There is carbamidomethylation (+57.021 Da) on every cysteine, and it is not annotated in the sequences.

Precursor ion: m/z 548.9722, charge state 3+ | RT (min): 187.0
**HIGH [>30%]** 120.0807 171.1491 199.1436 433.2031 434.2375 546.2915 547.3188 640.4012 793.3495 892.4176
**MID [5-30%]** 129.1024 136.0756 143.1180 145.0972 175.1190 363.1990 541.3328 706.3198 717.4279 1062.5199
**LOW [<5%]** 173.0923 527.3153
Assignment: VVITGLGIVSCLGNDK 99%
Calculated monoisotopic mass: 1643.8916 Da
Precursor error: +1.9 ppm
Explained intensity: 64%
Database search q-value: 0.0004
From protein: 3-oxoacyl-[acyl-carrier-protein] synthase 1 (fabB, Q88FC3)
Protein positions: 4-19
Protein's organism: Pseudomonas putida
Observed mass: 1643.895 Da
Matched peaks: 793.35 y7 | 171.15 a2 | 892.42 y8 | 433.20 y4 | 546.29 y5 | 199.14 b2 | 640.40 b7 | 706.32 y6 | 129.10 y1-H2O | 1062.52 y10
Probably mixed in: TAYGINTGFGLLASTR, 3+, precursor 547.96. Ions: 173.09 b2 | 175.12 y1 | 363.20 y3 | 434.24 y4 | 547.32 y5 | 717.43 y7

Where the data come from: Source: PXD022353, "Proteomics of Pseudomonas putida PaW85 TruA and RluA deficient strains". The sample material stems from Pseudomonas putida KT2440. Recorded for this sample: strain: PaW85 (KT2440 isogenic); material: whole cells; genotype: wild type; medium: M9 glucose + casamino acids; time: mid-log phase. Proteins were cut into peptides with trypsin. Measured on LTQ Orbitrap XL.